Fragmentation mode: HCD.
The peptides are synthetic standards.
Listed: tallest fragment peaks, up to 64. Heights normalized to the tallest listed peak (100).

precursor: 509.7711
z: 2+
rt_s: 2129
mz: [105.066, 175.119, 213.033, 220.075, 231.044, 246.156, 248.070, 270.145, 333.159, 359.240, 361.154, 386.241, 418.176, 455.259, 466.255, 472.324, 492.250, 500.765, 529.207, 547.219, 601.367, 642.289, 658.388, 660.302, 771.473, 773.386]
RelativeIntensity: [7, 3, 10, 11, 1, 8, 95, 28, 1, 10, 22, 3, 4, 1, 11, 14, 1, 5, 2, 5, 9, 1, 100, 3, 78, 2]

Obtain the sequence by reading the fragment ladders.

The 2+ precursor at m/z 509.7711 corresponds to a neutral mass of 1017.528 Da.

y ladder from the C-terminus, baseline water + proton = 19.018:
y1 175.119: +156.101 = R
y2 246.156: +71.037 = A
y3 359.240: +113.084 = L/I
y4 472.324: +113.084 = L/I
y5 601.367: +129.043 = E
y6 658.388: +57.021 = G
y7 771.473: +113.085 = L/I
From: last y ion; to: whole peptide (MH+); difference: 247.06 = a gap (could be C(+57.02) + S, in either order)

b series, read from the N-terminus, starting from a proton (1.007):
b2 248.070: +247.063 = a gap (could be C(+57.02) + S, in either order)
b3 361.154: +113.084 = L/I
b4 418.176: +57.022 = G
b5 547.219: +129.043 = E
b6 660.302: +113.083 = L/I
b7 773.386: +113.084 = L/I
Beyond the last b ion, up to the whole peptide (MH+, less water): 227.14 = a gap (could be A + R, or L/I + N, or Q + V, in either order)

That gives [247.063 Da]LGELLAR; these steps do not settle the rest. L stands for leucine or isoleucine, which have the same mass.

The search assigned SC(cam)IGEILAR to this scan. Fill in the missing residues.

247.063: SC(cam), 247.063 by calculation
Whole peptide: calculated 1017.528 Da, measured 1017.528.

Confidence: 99%
Peaks accounted for: 175.119: y1; 220.075: a2; 246.156: y2; 248.070: b2; 333.159: a3; 359.240: y3; 361.154: b3; 386.241: y7(2+); 418.176: b4; 466.255: y8(2+); 472.324: y4; 500.765: precursor-18(2+); 529.207: b5-18; 547.219: b5; 601.367: y5; 642.289: b6-18; 658.388: y6; 660.302: b6; 771.473: y7; 773.386: b7